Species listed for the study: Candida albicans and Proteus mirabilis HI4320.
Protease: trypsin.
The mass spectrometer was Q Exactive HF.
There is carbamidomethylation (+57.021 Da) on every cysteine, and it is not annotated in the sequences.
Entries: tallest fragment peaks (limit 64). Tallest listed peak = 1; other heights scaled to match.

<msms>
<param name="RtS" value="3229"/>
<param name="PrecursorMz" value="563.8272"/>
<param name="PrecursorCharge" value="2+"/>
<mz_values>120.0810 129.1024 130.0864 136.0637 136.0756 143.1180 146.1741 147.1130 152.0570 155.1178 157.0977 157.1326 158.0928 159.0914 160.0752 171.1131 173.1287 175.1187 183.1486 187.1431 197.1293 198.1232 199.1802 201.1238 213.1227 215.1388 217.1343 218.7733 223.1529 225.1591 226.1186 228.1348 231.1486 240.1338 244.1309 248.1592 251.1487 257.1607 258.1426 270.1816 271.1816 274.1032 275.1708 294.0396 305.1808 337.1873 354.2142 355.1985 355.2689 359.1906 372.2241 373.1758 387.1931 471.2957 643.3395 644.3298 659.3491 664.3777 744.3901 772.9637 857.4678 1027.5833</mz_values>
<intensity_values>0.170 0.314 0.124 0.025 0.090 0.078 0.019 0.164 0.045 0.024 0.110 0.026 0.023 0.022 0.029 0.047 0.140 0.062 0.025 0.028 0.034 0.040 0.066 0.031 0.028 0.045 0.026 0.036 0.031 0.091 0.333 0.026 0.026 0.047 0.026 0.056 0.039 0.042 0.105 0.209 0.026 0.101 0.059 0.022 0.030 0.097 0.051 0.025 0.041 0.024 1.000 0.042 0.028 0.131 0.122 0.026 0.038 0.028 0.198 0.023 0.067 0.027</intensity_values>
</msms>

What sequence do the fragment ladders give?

Charge 2+ and m/z 563.8272 put the neutral mass of the precursor at 1125.640 Da.

y series, read from the C-terminus, beginning at water plus a proton (19.018):
y1 147.1130: +128.0952 = K
y2 275.1708: +128.0578 = Q
y3 372.2241: +97.0533 = P
y4 471.2957: +99.0716 = V
y6 643.3395: +172.0438 = a gap, perhaps D + G
y7 744.3901: +101.0506 = T
y8 857.4678: +113.0777 = L/I
y10 1027.5833: +170.1155 = a gap, perhaps A + V, or G + L/I
What remains between the final y ion and the whole peptide (MH+)? 99.06 = V

We read the b series from the N-terminus, starting from a proton (1.007):
b ion 157.0977: +156.0904 = a gap, perhaps R, or G + V
b ion 270.1816: +113.0839 = L/I

Given the precursor mass, the b ion at 157.0977 and the y ion at 1027.5833 break bonds that are 57.03 apart: G

These steps get as far as VGLLT[gap 172.0438]VPQK, leaving the gaps open. Read L as L or I.

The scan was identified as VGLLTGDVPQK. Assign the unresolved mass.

Gap 172.0438 -> GD (172.048)
The whole peptide comes to 1125.639 Da, against 1125.640 measured.

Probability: 99%
Assigned peaks: a(2) 129.1024 | y(1)-17 130.0864 | internal-GL-28 143.1180 | y(1) 147.1130 | b(2) 157.0977 | internal-GL 171.1131 | internal-LT-28 187.1431 | internal-VP 197.1293 | internal-PQ-28 198.1232 | internal-LT 215.1388 | internal-PQ 226.1186 | y(2)-18 257.1607 | y(2)-17 258.1426 | b(3) 270.1816 | internal-TGD 274.1032 | y(2) 275.1708 | y(3)-18 354.2142 | y(3)-17 355.1985 | y(3) 372.2241 | y(4) 471.2957 | y(6) 643.3395 | y(7) 744.3901 | y(8) 857.4678 | y(10) 1027.5833